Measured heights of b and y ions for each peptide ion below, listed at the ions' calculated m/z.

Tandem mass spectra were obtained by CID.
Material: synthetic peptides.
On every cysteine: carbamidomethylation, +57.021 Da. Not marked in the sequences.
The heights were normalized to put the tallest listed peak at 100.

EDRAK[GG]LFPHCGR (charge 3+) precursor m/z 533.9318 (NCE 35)
175.119 1 y1
232.140 2 y2
245.077 1 b2
265.119 16 y4(2+)
313.645 45 y5(2+)
357.680 2 b5(2+)
387.179 8 y6(2+)
392.171 22 y3
401.178 4 b3
414.222 5 b6(2+)
443.721 2 y7(2+)
472.215 3 b4
487.756 23 b7(2+)
529.230 8 y4
600.309 3 y9(2+)
604.812 5 b9(2+)
626.283 100 y5
678.359 2 y10(2+)
684.828 1 b10(2+)
713.338 2 b11(2+)
714.353 10 b5
735.873 2 y11(2+)
773.351 7 y6
827.437 10 b6
886.435 2 y7
974.505 14 b7

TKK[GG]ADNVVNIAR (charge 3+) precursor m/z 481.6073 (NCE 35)
175.119 4 y1
230.150 6 b2
237.145 2 y4(2+)
246.156 8 y2
272.166 2 b4(2+)
286.679 14 y5(2+)
329.680 5 b5(2+)
336.214 3 y6(2+)
359.240 15 y3
386.701 7 b6(2+)
393.235 3 y7(2+)
436.235 84 b7(2+)
450.749 5 y8(2+)
472.288 20 b3
473.283 91 y4
485.769 1 b8(2+)
543.325 19 b4
572.352 100 y5
599.333 14 b10(2+)
607.336 12 y10(2+)
634.852 5 b11(2+)
658.352 11 b5
671.420 6 y6
772.395 3 b6
785.463 2 y7
871.463 10 b7

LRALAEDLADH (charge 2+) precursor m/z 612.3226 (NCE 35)
270.192 3 b2
271.104 18 y2
341.230 2 b3
342.141 7 y3
385.214 2 b7(2+)
441.756 1 b8(2+)
454.314 5 b4
455.225 30 y4
477.730 1 y9(2+)
525.351 7 b5
534.788 5 b10(2+)
555.781 4 y10(2+)
570.252 10 y5
654.393 15 b6
699.294 5 y6
769.420 59 b7
770.332 25 y7
882.504 18 b8
883.416 9 y8
953.541 42 b9
954.453 27 y9
1068.568 100 b10

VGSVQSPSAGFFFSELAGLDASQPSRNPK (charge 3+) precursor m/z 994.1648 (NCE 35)
471.256 1 b5
558.288 1 b6
698.394 1 y6
813.410 1 b9
835.429 1 y16(2+)
908.963 3 y17(2+)
913.485 2 y8
982.497 4 y18(2+)
984.522 2 y9
1056.031 1 y19(2+)
1084.542 15 y20(2+)
1120.061 5 y21(2+)
1163.577 6 y22(2+)
1164.568 3 b12
1212.633 100 y11
1255.619 60 y24(2+)
1311.637 15 b13
1312.143 4 b26(2+)
1319.648 23 y25(2+)

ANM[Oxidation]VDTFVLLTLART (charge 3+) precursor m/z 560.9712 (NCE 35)
186.087 3 b2
230.648 1 y4(2+)
276.167 6 y2
347.204 12 y3
394.255 2 y7(2+)
432.191 3 b4
443.790 9 y8(2+)
460.288 100 y4
517.324 79 y9(2+)
547.218 30 b5
561.336 1 y5
625.361 2 y11(2+)
648.266 1 b6
674.420 3 y6
674.895 3 y12(2+)
748.413 2 y13(2+)
781.424 62 b14(2+)
787.504 1 y7
795.334 3 b7
894.403 5 b8
1007.487 7 b9

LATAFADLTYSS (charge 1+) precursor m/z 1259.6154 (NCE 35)
575.319 5 b6
685.304 2 y6
690.346 15 b7
756.341 5 y7
803.430 31 b8
903.409 9 y8
904.477 38 b9
974.447 15 y9
1067.541 65 b10
1075.494 5 y10
1154.573 100 b11

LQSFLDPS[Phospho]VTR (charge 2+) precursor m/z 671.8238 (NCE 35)
242.150 23 b2
276.167 9 y2
329.182 8 b3
375.235 3 y3
476.250 12 b4
507.736 4 y8(2+)
542.233 16 y4
551.252 5 y9(2+)
589.334 18 b5
615.282 24 y10(2+)
639.286 100 y5
704.361 58 b6
754.313 42 y6
867.397 23 y7
1014.466 13 y8
1067.481 2 b9
1101.498 64 y9
1168.529 7 b10

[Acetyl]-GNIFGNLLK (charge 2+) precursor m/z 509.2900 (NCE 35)
147.113 1 y1
214.082 9 b2
260.197 4 y2
327.166 42 b3
373.281 2 y3
459.774 4 y8(2+)
474.235 19 b4
487.324 7 y4
531.256 2 b5
544.345 33 y5
645.299 1 b6
691.414 100 y6
758.383 7 b7
804.498 3 y7
871.467 14 b8

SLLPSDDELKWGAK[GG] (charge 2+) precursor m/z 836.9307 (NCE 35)
261.156 3 y1
314.207 2 b3
332.193 2 y2
389.214 3 y3
575.294 10 y4
671.338 5 b12(2+)
680.331 100 y11(2+)
703.389 8 y5
728.346 2 b7
736.873 26 y12(2+)
816.473 4 y6
945.515 3 y7
970.473 3 b9
1060.542 4 y8
1098.568 3 b10
1175.569 2 y9
1262.601 2 y10
1284.647 3 b11
1341.668 2 b12
1359.654 17 y11
1412.706 4 b13

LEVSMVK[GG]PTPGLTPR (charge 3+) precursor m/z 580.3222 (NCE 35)
175.119 3 y1
187.113 2 y3(2+)
243.134 51 b2
272.172 4 y2
320.692 60 y6(2+)
342.202 24 b3
371.216 2 y7(2+)
373.219 7 y3
419.743 52 y8(2+)
429.234 20 b4
451.244 8 b7(2+)
486.303 6 y4
499.771 8 b8(2+)
540.812 72 y9(2+)
543.325 23 y5
550.294 9 b9(2+)
560.275 30 b5
590.346 18 y10(2+)
627.332 2 b11(2+)
640.378 62 y6
655.866 16 y11(2+)
659.343 36 b6
683.874 3 b12(2+)
699.382 44 y12(2+)
734.397 6 b13(2+)
741.425 9 y7
748.916 100 y13(2+)
782.924 2 b14(2+)
813.438 10 y14(2+)
838.478 44 y8
901.481 22 b7
1080.616 1 y9
1099.582 11 b9

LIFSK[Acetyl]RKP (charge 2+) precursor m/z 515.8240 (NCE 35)
227.175 20 b2
244.166 3 y2
285.690 3 y4(2+)
329.206 7 y5(2+)
374.244 4 b3
394.245 7 b6(2+)
400.267 6 y3
402.740 100 y6(2+)
458.292 13 b7(2+)
459.282 22 y7(2+)
461.276 1 b4
570.372 7 y4
631.381 2 b5
657.404 23 y5
787.482 9 b6
804.473 59 y6
915.577 17 b7
917.557 2 y7

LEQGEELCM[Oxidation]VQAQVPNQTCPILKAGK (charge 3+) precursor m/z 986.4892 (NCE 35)
371.193 3 b3
403.266 4 y4
428.214 2 b4
443.763 2 y8(2+)
494.286 2 y9(2+)
516.350 2 y5
557.257 5 b5
558.316 3 y10(2+)
615.337 3 y11(2+)
663.864 100 y12(2+)
686.299 5 b6
713.398 20 y13(2+)
726.487 11 y7
777.427 9 y14(2+)
799.383 7 b7
812.946 28 y15(2+)
876.975 19 y16(2+)
886.518 7 y8
926.509 13 y17(2+)
959.414 8 b8
1000.027 6 y18(2+)
1080.042 48 y19(2+)
1106.449 6 b9
1115.624 2 y10
1136.584 34 y20(2+)
1201.105 35 y21(2+)
1205.518 8 b10
1229.667 1 y11
1265.627 11 y22(2+)
1294.137 49 y23(2+)
1326.720 18 y12
1333.576 8 b11
1342.148 1 b23(2+)
1358.167 15 y24(2+)
1377.667 3 b24(2+)
1404.613 4 b12
1406.177 3 b25(2+)
1422.688 1 y25(2+)
1425.788 1 y13
1532.672 5 b13
1631.740 21 b14

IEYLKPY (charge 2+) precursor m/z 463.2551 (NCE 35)
182.081 2 y1
243.134 50 b2
279.134 6 y2
342.192 1 y5(2+)
406.197 8 b3
407.229 9 y3
519.281 4 b4
520.313 12 y4
647.376 2 b5
683.376 100 y5
744.429 2 b6
812.419 8 y6

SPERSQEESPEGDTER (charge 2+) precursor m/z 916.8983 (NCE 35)
314.135 1 b3
405.209 69 y3
470.236 8 b4
520.236 3 y4
557.268 2 b5
577.258 50 y5
657.284 1 b12(2+)
685.326 6 b6
706.300 2 y6
760.335 65 y13(2+)
803.353 30 y7
814.369 38 b7
824.856 29 y14(2+)
829.842 1 b15(2+)
873.382 7 y15(2+)
890.385 71 y8
943.412 60 b8
1019.428 31 y9
1030.444 21 b9
1127.496 1 b10
1148.470 10 y10
1256.539 64 b11
1276.529 5 y11
1313.560 8 b12
1363.561 23 y12
1428.587 100 b13
1529.635 3 b14
1658.678 22 b15